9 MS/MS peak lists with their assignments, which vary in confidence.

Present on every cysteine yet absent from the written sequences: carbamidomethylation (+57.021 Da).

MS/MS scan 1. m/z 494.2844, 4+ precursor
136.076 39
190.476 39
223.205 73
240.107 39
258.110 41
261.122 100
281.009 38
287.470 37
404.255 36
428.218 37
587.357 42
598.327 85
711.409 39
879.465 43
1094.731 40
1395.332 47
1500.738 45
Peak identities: 598.327 [y6], 711.409 [y7], 587.357 [y11²⁺], 258.110 [b3], 428.218 [b5], 136.076 [immonium Y]
Sequence: AGELGIPYLVIHLGSHLGK (fairly high)
Explained intensity: 34%
Neutral mass: 1973.108 Da
Order taken from the database: A1-E3, L4-G5, I6-Y8, L9-H12, G14-K19

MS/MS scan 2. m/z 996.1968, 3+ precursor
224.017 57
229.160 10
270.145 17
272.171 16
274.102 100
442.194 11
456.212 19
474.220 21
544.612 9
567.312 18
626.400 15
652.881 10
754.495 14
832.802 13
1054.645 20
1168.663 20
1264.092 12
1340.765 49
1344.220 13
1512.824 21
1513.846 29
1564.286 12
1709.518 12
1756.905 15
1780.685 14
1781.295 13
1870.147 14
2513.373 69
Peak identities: 272.171 [y2], 626.400 [y5], 754.495 [y6], 1168.663 [y10], 1340.765 [y12], 1512.824 [y14], 2513.373 [y24], 474.220 [b5], 456.212 [b5-H2O], 270.145 [internal-PAT], 274.102 [internal-TGD]
Sequence: SLTGDPATTTITAMITATADGELKIQLPR (fairly high)
Explained intensity: 56%
Neutral mass: 2985.569 Da
Order taken from the database: S1-D5, P6-I15, T16-A17, T18-A19, D20-L23, I25-L27, P28-R29

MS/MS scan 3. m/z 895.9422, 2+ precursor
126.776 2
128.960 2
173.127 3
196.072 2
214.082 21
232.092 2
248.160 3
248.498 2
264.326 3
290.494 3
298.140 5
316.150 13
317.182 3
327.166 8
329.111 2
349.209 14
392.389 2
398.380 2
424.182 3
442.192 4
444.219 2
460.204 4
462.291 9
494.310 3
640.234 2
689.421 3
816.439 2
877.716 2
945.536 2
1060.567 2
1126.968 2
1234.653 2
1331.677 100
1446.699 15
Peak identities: 248.160 [y2], 349.209 [y3], 462.291 [y4], 689.421 [y6], 945.536 [y8], 1060.567 [y9], 1331.677 [y12], 1446.699 [y13], 232.092 [b3], 460.204 [b5], 214.082 [b3-H2O], 327.166 [b4-H2O], 442.192 [b5-H2O], 298.140 [internal-SLD-H2O], 316.150 [internal-SLD]
Sequence: GSSLDPSSDQQNLLTTK (high)
Explained intensity: 82%
Neutral mass: 1789.870 Da
Order taken from the database: G1-S3, P6-S8, N12-L13, T16-K17

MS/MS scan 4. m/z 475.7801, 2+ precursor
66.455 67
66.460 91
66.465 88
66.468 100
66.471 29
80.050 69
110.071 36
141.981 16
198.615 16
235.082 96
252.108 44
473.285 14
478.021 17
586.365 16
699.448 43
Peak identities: 473.285 [y4], 586.365 [y5], 699.448 [y6], 252.108 [b2], 235.082 [b2-NH3], 110.071 [immonium H]
Sequence: NHLLQGLR (fairly high)
Explained intensity: 34%
Neutral mass: 949.546 Da
Order taken from the database: N1-H2, Q5-R8

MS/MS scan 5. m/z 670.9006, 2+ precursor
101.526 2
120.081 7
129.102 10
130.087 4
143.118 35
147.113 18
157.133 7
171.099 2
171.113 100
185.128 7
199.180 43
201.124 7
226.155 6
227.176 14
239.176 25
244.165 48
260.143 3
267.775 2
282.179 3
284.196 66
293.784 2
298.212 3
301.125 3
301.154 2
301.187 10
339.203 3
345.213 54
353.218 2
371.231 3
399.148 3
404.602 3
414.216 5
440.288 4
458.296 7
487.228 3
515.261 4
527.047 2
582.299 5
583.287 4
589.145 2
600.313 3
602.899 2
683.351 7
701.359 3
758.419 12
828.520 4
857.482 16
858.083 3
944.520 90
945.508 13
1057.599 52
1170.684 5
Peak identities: 147.113 [y1], 244.165 [y2], 345.213 [y3], 458.296 [y4], 758.419 [y6], 857.482 [y7], 944.520 [y8], 1057.599 [y9], 1170.684 [y10], 171.113 [b2], 284.196 [b3], 129.102 [y1-H2O], 130.087 [y1-NH3], 226.155 [y2-H2O], 440.288 [y4-H2O], 143.118 [a2], 157.133 [internal-AI-CO], 185.128 [internal-AI], 199.180 [internal-II-CO], 201.124 [internal-IS], 227.176 [internal-II], 298.212 [internal-AII], 414.216 [internal-NWL], 487.228 [internal-SVNW], 515.261 [internal-NWLT]
Sequence: VAIISVNWLTPK (high)
Explained intensity: 83%
Neutral mass: 1339.787 Da
Order taken from the database: V1-A2, N7-W8

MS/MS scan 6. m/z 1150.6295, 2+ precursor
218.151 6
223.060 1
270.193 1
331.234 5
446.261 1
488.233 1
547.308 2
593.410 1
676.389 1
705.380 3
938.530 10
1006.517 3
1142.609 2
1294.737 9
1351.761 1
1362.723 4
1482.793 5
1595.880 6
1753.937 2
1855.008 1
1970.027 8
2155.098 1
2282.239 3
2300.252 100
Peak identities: 218.151 [y2], 331.234 [y3], 446.261 [y4], 547.308 [y5], 705.380 [y7], 1006.517 [y10], 1362.723 [y14], 270.193 [b2], 593.410 [b5], 938.530 [b8], 1294.737 [b12], 1351.761 [b13], 676.389 [b13²⁺], 1482.793 [b14], 1595.880 [b15], 1753.937 [b17], 1855.008 [b18], 1970.027 [b19], 2300.252 [p]
Sequence: RLPILETDGSLVGMISATDIAK (high)
Explained intensity: 96%
Neutral mass: 2299.244 Da
Order taken from the database: R1-L2, P3-L5, E6-D8, G9-V12, S16-A17, A21-K22

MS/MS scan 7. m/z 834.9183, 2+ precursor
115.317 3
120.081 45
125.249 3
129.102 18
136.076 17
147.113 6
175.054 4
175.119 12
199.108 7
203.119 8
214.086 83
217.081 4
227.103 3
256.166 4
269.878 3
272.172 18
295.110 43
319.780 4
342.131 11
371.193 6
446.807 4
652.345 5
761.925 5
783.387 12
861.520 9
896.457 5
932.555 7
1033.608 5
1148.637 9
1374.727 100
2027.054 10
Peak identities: 175.119 [y1], 861.520 [y7], 932.555 [y8], 1033.608 [y9], 1148.637 [y10], 1374.727 [y12], 295.110 [b2], 199.108 [internal-PE-CO], 217.081 [internal-DT], 227.103 [internal-PE], 342.131 [internal-PED], 120.081 [immonium F]
Sequence: FM(+15.99)PEDTAAEFLLLR (fairly high)
Explained intensity: 54%
Neutral mass: 1667.822 Da
Order taken from the database: F1-M2, P3-E4, A8-L13

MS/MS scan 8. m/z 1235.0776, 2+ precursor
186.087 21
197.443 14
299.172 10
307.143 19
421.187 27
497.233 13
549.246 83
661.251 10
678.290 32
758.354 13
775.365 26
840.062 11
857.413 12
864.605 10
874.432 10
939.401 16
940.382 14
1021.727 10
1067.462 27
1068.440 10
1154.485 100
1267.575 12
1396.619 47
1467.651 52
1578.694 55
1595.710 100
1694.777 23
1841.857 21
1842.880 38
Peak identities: 307.143 [y2], 421.187 [y3], 549.246 [y5], 678.290 [y6], 939.401 [y8], 1067.462 [y10], 1154.485 [y11], 1267.575 [y12], 1396.619 [y13], 1467.651 [y14], 1595.710 [y15], 1694.777 [y16], 1841.857 [y17], 186.087 [b2], 299.172 [b3], 775.365 [b8], 874.432 [b9], 661.251 [y6-NH3], 1578.694 [y15-NH3], 497.233 [b6-NH3], 758.354 [b8-NH3], 857.413 [b9-NH3]
Sequence: ANLSGANFVQAELSGANFEGANCK (high)
Explained intensity: 87%
Neutral mass: 2468.141 Da
Order taken from the database: A1-N2, S4-N7, G15-A16, N17-F18, G20-A21, C23-K24

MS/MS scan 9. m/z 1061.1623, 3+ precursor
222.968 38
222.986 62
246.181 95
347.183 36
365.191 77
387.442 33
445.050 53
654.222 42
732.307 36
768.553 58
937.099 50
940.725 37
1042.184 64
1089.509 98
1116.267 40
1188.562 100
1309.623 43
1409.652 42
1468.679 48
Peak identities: 246.181 [y2], 1089.509 [y10], 1188.562 [y11], 365.191 [b3], 1468.679 [b26²⁺], 347.183 [b3-H2O]
Sequence: INHSDGEHFHFFWGPGKVAEAAENEEVK (low)
Neutral mass: 3180.465 Da

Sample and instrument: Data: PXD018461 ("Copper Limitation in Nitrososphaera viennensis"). The biological source of the sample is Nitrososphaera viennensis EN76. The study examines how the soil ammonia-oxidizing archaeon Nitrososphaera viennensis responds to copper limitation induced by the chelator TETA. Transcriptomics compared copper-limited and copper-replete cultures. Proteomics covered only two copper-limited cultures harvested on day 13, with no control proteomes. The proteins underwent trypsin digestion. The mass spectrometer was Q Exactive Plus. Fragment peaks have been charge-reduced to 1+ wherever their charge could be determined.